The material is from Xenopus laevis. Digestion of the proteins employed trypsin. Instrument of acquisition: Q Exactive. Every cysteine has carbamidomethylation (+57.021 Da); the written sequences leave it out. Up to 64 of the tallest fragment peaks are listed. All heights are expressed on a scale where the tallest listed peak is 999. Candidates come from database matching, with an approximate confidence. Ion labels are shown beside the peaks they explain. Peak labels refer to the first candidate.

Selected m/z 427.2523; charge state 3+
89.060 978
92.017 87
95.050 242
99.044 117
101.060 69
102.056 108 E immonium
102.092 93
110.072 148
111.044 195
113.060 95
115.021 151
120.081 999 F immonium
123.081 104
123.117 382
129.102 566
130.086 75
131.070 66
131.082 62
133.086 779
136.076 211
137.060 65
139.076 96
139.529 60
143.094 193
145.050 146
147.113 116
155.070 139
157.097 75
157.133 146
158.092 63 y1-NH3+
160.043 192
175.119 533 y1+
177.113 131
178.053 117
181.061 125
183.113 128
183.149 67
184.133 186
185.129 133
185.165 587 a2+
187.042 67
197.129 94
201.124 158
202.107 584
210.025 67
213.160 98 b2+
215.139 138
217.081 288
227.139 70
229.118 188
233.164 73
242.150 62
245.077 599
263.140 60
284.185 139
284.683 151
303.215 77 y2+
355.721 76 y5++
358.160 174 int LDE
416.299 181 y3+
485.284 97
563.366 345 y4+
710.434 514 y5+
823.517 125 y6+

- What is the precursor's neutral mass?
  Evaluating 3 × (m/z − 1.00728) gives 1278.735 Da.

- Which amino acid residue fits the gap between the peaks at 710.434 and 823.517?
  The step is 113.083; leucine or isoleucine (L/I) has residue mass 113.084 and matches it.

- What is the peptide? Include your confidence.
  VLDEIFFLKR
P(correct): 0.99

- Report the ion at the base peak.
  Assignment for m/z 120.081: F immonium, i.e. the immonium ion of phenylalanine.

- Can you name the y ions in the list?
  y1, y2, y3, y4, y5 and y6.